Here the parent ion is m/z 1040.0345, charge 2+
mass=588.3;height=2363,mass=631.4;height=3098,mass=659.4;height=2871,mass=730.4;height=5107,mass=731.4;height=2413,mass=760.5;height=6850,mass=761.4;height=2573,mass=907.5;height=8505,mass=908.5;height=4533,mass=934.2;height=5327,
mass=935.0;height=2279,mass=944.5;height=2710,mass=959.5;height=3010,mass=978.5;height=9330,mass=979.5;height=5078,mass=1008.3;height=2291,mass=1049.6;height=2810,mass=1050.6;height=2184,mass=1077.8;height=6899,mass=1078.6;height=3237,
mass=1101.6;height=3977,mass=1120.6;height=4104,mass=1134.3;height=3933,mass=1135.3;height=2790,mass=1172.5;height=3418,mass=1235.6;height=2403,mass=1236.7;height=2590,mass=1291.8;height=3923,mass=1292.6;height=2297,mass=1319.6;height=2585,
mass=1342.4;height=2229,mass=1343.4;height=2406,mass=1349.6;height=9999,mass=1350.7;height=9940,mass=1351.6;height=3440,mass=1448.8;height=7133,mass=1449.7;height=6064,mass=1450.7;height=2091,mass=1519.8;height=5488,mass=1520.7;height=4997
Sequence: M(+15.99)LADLAVNDAAAFTALADAAK, 90%
Molecular formula: C90H147N23O31S
Calculated monoisotopic mass: 2078.0354 Da
Error: +9.2 ppm
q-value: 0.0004
Order not fixed by the main ion series: M1-L5, L16-K21
Fragment assignments: 588.3: y6, 631.4: b6, 659.4: y7, 730.4: b7, 731.4: b7 13C, 760.5: y8, 761.4: y8 13C, 907.5: y9, 908.5: y9 13C, 959.5: b9, 978.5: y10, 979.5: y10 13C, 1049.6: y11, 1050.6: y11 13C, 1101.6: b11, 1120.6: y12, 1172.5: b12, 1235.6: y13, 1319.6: b13, 1349.6: y14, 1350.7: y14 13C, 1448.8: y15, 1449.7: y15 13C, 1519.8: y16, 1520.7: y16 13C

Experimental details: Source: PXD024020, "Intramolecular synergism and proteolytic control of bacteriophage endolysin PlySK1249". The study's record names Streptococcus agalactiae FSL S3-026 and Streptococcus dysgalactiae subsp. equisimilis SK1249. Proteolysis: trypsin. The fragment scans are low resolution (about ±0.5 m/z).